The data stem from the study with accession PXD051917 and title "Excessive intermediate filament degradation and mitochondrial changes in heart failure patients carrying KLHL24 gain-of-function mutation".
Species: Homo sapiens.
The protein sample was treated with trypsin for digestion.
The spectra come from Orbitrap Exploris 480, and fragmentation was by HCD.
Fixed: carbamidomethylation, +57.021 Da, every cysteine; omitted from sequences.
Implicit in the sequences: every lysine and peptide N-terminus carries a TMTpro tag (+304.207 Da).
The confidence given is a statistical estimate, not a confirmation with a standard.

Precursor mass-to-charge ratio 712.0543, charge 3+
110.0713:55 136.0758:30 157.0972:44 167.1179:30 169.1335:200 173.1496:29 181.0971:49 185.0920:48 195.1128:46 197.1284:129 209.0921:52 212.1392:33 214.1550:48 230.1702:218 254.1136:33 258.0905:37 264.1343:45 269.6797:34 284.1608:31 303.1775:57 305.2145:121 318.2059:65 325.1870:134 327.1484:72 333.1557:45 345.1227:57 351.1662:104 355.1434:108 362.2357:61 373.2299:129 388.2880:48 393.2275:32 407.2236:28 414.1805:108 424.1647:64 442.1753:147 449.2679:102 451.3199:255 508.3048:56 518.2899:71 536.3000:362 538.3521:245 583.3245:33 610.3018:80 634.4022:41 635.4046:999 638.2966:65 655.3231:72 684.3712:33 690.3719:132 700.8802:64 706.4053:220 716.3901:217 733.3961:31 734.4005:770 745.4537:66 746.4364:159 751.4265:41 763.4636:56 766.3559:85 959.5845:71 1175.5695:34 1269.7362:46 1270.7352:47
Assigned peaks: y1 451.3199, y2 538.3521, y2(2+) 269.6797, y3 635.4046, y3(2+) 318.2059, y4 763.4636, y6 959.5845, y10(2+) 700.8802, b1 362.2357, b2 449.2679, b3 536.3000, b5 734.4005, b9 1175.5695, y4-H2O 745.4537, y4-NH3 746.4364, y4-H2O(2+) 373.2299, b3-H2O 518.2899, b5-H2O 716.3901, a3 508.3048, a5 706.4053, internal SP-CO 157.0972, internal PP-CO 167.1179, internal PV-CO 169.1335, internal SP 185.0920, internal PP 195.1128, internal PV 197.1284, internal PC 258.0905, internal SPV 284.1608, internal PVQ 325.1870, internal PCS 345.1227, internal PPC 355.1434, internal PPCS 442.1753, internal PPCSPV 638.2966, tag ion 305.2145
Potential peptides:
* GSSPTPPCSPVQPSK (99%)
Mods: only the fixed ones | Chemical formula: C80[13C]14H154N20[15N]4O29S | Calculated mass: 2133.1385 Da | Intensity explained: 75% | Backbone bonds with an ion: 9 of 14 | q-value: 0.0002 | Protein: Double-stranded RNA-binding protein Staufen homolog 2 (STAU2, Q9NUL3) | Protein's organism: Homo sapiens | Neutral mass: 2133.141 Da | Order not fixed by the main ion series: P4-T5, P6-S9, P10-V11